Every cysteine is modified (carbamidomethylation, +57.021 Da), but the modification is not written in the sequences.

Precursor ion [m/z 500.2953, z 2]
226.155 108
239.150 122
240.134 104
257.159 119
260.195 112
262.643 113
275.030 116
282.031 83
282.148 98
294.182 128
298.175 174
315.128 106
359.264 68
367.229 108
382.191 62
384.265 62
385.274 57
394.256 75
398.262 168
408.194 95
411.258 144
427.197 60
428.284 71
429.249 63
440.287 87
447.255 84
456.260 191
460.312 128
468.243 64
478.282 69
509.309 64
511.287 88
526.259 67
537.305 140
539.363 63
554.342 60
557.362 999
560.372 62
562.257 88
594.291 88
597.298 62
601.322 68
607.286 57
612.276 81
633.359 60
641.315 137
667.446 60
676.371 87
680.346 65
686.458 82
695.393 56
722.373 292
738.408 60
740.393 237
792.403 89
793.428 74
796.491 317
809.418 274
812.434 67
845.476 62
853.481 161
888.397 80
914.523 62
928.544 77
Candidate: ADQKPTVLK
How sure: confident
Competing matches: none found
Elemental formula: C44H78N12O14
Theoretical neutral mass: 998.5760 Da
Precursor mass error: +0.0 ppm
Cleavages seen: 7 of 8
Organism: Caulobacter vibrioides
Precursor neutral mass: 998.576 Da
Termini: one end was not made by the enzyme
Annotated peaks:
226.155 108 int KP
239.150 122 none
240.134 104 none
257.159 119 int QK
260.195 112 y2
262.643 113 none
275.030 116 none
282.031 83 none
282.148 98 none
294.182 128 none
298.175 174 int PTV
315.128 106 b3
359.264 68 y3
367.229 108 none
382.191 62 none
384.265 62 none
385.274 57 none
394.256 75 none
398.262 168 y7-18^2
408.194 95 none
411.258 144 int PTVL
427.197 60 none
428.284 71 none
429.249 63 none
440.287 87 none
447.255 84 none
456.260 191 y8-17^2
460.312 128 y4
468.243 64 none
478.282 69 none
509.309 64 none
511.287 88 none
526.259 67 none
537.305 140 none
539.363 63 y5-18
554.342 60 none
557.362 999 y5
560.372 62 none
562.257 88 none
594.291 88 none
597.298 62 none
601.322 68 none
607.286 57 none
612.276 81 none
633.359 60 none
641.315 137 b6
667.446 60 y6-18
676.371 87 none
680.346 65 none
686.458 82 none
695.393 56 none
722.373 292 b7-18
738.408 60 none
740.393 237 b7
792.403 89 none
793.428 74 none
796.491 317 y7-17
809.418 274 none
812.434 67 none
845.476 62 none
853.481 161 b8
888.397 80 none
914.523 62 none
928.544 77 y8

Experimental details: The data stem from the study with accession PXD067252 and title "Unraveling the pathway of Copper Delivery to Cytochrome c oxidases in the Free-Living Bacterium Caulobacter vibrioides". The material is from Caulobacter vibrioides NA1000. enzyme=trypsin. Instrument: timsTOF Pro.